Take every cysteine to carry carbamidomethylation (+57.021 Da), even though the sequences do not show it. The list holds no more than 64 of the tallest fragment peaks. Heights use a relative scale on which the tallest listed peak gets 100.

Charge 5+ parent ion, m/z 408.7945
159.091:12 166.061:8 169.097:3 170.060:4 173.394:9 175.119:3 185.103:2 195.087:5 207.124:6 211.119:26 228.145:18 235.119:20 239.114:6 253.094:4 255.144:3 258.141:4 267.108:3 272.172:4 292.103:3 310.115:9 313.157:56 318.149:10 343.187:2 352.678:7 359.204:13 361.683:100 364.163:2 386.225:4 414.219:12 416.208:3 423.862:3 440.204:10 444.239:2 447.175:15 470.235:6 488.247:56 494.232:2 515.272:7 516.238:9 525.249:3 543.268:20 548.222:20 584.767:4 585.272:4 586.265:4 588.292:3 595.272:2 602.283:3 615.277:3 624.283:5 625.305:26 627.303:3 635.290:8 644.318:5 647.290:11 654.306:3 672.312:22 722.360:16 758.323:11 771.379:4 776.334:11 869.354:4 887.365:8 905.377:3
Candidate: ARWQ[Deamidated]EVTHGHDPHESPR
Estimated confidence: near certain
PTMs: deamidation on Q4
Calculated mass: 2038.9358 Da
Bond coverage: 13 of 16
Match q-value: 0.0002
From protein: NADH-quinone oxidoreductase subunit L (nuoL, A0A0D8FYQ5)
Protein positions: 438-454
Neutral mass: 2038.936 Da
Labelled peaks:
mz,ion
159.091,imm. W
175.119,y1
195.087,int HG
207.124,int PH-CO
211.119,b2-NH3
228.145,b2
235.119,int PH
239.114,int TH
253.094,int HD
255.144,y2-NH3
267.108,int HE
272.172,y2
310.115,int GHD
313.157,y5^2
343.187,int RW
352.678,y6-H2O^2
359.204,y3
361.683,y6^2
364.163,int PHE
423.862,y11^3
440.204,b11^3
447.175,int HGHD
470.235,y4-H2O
488.247,y4
515.272,a4
516.238,y9^2
543.268,b4
584.767,y10^2
585.272,y10^2 13C
602.283,b10^2
625.305,y5
635.290,y11^2
644.318,a5
654.306,b5-H2O
672.312,b5
722.360,y6
771.379,b6

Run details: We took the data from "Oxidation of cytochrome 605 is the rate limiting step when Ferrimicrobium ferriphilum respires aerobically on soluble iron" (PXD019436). The sample was sourced from Ferrimicrobium acidiphilum DSM 19497. Sample details: run type: fraction series; strain: DSM 19497; material: cells; fraction: basic reverse phase fraction 05. The digestion used trypsin. Fragment spectra were generated by HCD and measured on Orbitrap Fusion.